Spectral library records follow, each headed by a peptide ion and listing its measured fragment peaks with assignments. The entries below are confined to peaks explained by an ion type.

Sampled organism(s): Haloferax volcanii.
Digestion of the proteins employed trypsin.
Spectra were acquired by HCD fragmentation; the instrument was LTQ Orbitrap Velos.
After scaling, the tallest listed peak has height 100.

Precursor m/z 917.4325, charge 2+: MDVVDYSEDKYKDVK
#1 104.053|9 immonium M
#2 129.103|25 y1-H2O
#3 130.087|6 y1-NH3
#4 136.076|11 immonium Y
#5 147.113|15 y1
#6 171.150|7 int VV-CO
#7 187.108|10 int DV-CO
#8 199.144|3 int VV
#9 215.103|13 int DV
#10 217.082|3 int SE
#11 219.080|16 a2
#12 244.130|12 int DK
#13 246.182|16 y2
#14 247.075|100 b2
#15 251.103|8 int YS
#16 279.098|5 int DY
#17 292.167|4 int KY
#18 314.172|10 int DVV
#19 318.149|6 a3
#20 332.109|5 int SED
#21 346.144|46 b3
#22 348.118|3 int DYS-H2O
#23 361.209|7 y3
#24 366.128|3 int DYS
#25 407.195|7 int DKY
#26 429.200|3 int DVVD
#27 460.206|4 int SEDK
#28 489.304|9 y4
#29 495.173|4 int DYSE
#30 506.264|3 int YKDV
#31 535.290|3 int DKYK
#32 560.242|3 b5
#33 634.357|5 y5-H2O
#34 652.369|10 y5
#35 780.463|10 y6
#36 786.330|4 b13-NH3++
#37 895.491|5 y7
#38 1024.537|4 y8
#39 1111.567|9 y9
#40 1274.626|8 y10
#41 1389.659|10 y11
#42 1488.729|3 y12
Confidence: 0.99

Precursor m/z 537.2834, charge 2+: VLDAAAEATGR
#1 102.055|12 immonium E
#2 158.094|13 y1-NH3
#3 175.120|35 y1
#4 185.166|63 a2
#5 213.161|16 b2
#6 258.110|17 int DAA
#7 300.157|14 int LDA
#8 328.190|21 b3
#9 329.151|8 int DAAA
#10 404.228|22 y4
#11 533.274|20 y5
#12 604.306|36 y6
#13 675.347|46 y7
#14 746.385|57 y8
#15 861.411|100 y9
#16 974.491|9 y10
Confidence: 0.99